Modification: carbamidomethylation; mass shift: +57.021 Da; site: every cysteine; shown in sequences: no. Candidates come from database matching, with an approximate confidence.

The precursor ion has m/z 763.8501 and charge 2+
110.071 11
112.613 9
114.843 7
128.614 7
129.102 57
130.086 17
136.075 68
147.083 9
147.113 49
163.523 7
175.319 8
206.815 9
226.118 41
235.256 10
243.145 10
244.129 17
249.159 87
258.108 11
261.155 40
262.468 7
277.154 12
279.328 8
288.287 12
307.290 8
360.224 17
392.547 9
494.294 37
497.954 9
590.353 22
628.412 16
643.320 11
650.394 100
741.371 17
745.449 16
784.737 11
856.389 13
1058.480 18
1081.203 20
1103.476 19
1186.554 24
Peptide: YIQEHM(ox)AYDVNK
Certainty: strong
Molecular formula: C67H99N17O22S | Mass error: -1.0 ppm | Matched intensity: 50% | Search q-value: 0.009 | Stretches of unproven order: Y1-I2, Q3-H5, M6-D9
Peak identities:
immonium H 110.07
y1-H2O 129.10
y1-NH3 130.09
immonium Y 136.08
y1 147.11
y2-H2O 243.15
y2-NH3 244.13
a2 249.16
y2 261.16
b2 277.15
y3 360.22
y7 856.39
b9-CH4SO 1103.48
y10-CH4SO 1186.55

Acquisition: Species sampled: Schistosoma mansoni. Sample conditions: material: esophageal fragment of adult worm; time: adult, 45 days after mouse infection. Digestion of the proteins employed trypsin. Analysis was carried out on Q Exactive HF.